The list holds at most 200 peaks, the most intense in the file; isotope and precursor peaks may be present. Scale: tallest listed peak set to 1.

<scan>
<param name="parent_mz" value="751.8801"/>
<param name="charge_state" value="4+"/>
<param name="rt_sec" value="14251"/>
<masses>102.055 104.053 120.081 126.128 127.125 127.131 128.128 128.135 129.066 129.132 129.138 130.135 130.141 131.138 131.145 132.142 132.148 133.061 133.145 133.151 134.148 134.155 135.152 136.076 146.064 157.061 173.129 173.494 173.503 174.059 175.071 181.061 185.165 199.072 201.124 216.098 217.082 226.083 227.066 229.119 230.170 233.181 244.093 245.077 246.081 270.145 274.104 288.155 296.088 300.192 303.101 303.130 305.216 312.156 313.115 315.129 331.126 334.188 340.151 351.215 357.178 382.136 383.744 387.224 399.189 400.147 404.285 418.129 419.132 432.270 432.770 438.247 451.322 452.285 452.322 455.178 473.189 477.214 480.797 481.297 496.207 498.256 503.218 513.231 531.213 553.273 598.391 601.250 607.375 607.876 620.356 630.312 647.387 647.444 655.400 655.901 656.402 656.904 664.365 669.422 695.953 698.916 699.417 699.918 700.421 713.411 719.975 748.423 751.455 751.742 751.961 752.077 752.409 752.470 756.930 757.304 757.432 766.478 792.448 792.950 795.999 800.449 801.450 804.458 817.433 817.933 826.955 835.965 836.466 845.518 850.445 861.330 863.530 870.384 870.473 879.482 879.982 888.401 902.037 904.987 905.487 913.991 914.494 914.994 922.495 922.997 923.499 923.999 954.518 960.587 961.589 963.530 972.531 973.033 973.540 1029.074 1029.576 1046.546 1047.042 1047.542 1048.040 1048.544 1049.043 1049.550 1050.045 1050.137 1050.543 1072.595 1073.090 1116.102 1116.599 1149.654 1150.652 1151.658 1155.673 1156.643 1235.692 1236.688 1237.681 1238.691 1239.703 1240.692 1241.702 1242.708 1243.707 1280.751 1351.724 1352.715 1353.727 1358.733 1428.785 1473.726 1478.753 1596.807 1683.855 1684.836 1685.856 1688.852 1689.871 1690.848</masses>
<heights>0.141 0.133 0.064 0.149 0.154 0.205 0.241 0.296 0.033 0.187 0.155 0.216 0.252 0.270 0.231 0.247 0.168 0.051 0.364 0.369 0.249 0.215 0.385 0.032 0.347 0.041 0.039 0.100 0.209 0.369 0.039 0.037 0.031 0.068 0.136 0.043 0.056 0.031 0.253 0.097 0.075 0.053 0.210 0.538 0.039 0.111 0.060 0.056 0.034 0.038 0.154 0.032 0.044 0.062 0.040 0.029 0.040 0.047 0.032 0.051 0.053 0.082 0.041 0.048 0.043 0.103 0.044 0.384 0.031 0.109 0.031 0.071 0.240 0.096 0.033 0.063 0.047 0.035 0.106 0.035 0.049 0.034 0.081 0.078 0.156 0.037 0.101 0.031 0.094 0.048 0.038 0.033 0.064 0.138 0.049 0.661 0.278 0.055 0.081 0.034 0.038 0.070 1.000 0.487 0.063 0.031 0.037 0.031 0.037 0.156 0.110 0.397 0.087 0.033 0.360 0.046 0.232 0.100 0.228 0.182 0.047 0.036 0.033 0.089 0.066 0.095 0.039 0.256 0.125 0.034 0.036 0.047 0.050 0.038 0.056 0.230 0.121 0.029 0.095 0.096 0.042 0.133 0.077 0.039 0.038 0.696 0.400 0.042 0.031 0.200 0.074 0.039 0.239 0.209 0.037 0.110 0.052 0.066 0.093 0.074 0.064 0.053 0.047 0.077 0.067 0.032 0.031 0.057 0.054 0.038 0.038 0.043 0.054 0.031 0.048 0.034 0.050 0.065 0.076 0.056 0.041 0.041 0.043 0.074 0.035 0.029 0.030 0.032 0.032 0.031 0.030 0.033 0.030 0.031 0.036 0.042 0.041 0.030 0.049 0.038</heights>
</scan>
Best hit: [+42.0106]-MEDIDQSSLVSSSADSPPRPPPAFK[+304.2071]
Conf.: 0.99
Elemental formula: C124[13C]7H207N31[15N]2O45S; Precursor mass error: +3.1 ppm; Intensity explained: 75%; Bonds covered: 22 of 24; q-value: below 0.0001; Protein: Reticulon-4 (Rtn4, Q99P72); Residues: 1-25; Species: Mus musculus; Neutral mass: 3003.491 Da
Interpreted peaks: y1 (451.322) | y2 (598.391) | y3 (669.422) | y4 (766.478) | y4 2+ (383.744) | y5 (863.530) | y5 2+ (432.270) | y6 (960.587) | y6 2+ (480.797) | y8 2+ (607.375) | y9 2+ (655.901) | y10 2+ (699.417) | y11 2+ (756.930) | y12 2+ (792.448) | y13 2+ (835.965) | y14 2+ (879.482) | y15 2+ (922.997) | y16 2+ (972.531) | y17 2+ (1029.074) | y18 2+ (1072.595) | y19 2+ (1116.102) | b1 (174.059) | b2 (303.101) | b3 (418.129) | b4 (531.213) | b7 (861.330) | y9-NH3 2+ (647.387) | y11-NH3 2+ (748.423) | y13-H2O 2+ (826.955) | y14-H2O 2+ (870.473) | y15-H2O 2+ (913.991) | y16-H2O 2+ (963.530) | a1 (146.064) | a4 (503.218) | int(SS-H2O) (157.061) | int(SL-CO) (173.129) | int(SS) (175.071) | int(SL) (201.124) | int(QS) (216.098) | int(ED-CO) (217.082) | int(ED-H2O) (227.066) | int(DI) (229.119) | int(DQ) (244.093) | int(ED) (245.077) | int(SSL-H2O) (270.145) | int(SAD) (274.104) | int(SSL) (288.155) | int(SLV) (300.192) | int(QSS) (303.130) | int(DQS-H2O) (313.115) | int(DQS) (331.126) | int(PPR) (351.215) | int(IDQ) (357.178) | int(SSLV) (387.224) | int(SPPR) (438.247) | int(EDID) (473.189) | Imm-E (102.055) | Imm-M (104.053) | Imm-F (120.081) | whole tag (305.216) | reporter (126.128) | reporter (127.125) | reporter (127.131) | reporter (128.128) | reporter (128.135) | reporter (129.132) | reporter (129.138) | reporter (130.135) | reporter (130.141) | reporter (131.138) | reporter (131.145) | reporter (132.142) | reporter (132.148) | reporter (133.145) | reporter (133.151) | reporter (134.148) | reporter (134.155) | reporter (135.152) | int(ED) isotope (246.081) | b3 isotope (419.132) | y5 2+ isotope (432.770) | y1 isotope (452.322) | y6 2+ isotope (481.297) | y8 2+ isotope (607.876) | y9 2+ isotope (656.402) | y9 2+ 2nd isotope (656.904) | y10 2+ isotope (699.918) | y10 2+ 2nd isotope (700.421) | y11 2+ isotope (757.432) | y12 2+ isotope (792.950) | y13 2+ isotope (836.466) | y14 2+ isotope (879.982) | y15-H2O 2+ isotope (914.494) | y15-H2O 2+ 2nd isotope (914.994) | y15 2+ isotope (923.499) | y15 2+ 2nd isotope (923.999) | y6 isotope (961.589) | y16 2+ isotope (973.033) | y16 2+ 2nd isotope (973.540) | y17 2+ isotope (1029.576) | y18 2+ isotope (1073.090) | y19 2+ isotope (1116.599)

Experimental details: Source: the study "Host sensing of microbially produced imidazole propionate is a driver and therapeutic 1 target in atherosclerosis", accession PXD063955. Organism of origin: Mus musculus. Protein digestion was performed with trypsin. Acquired on Orbitrap Fusion with HCD.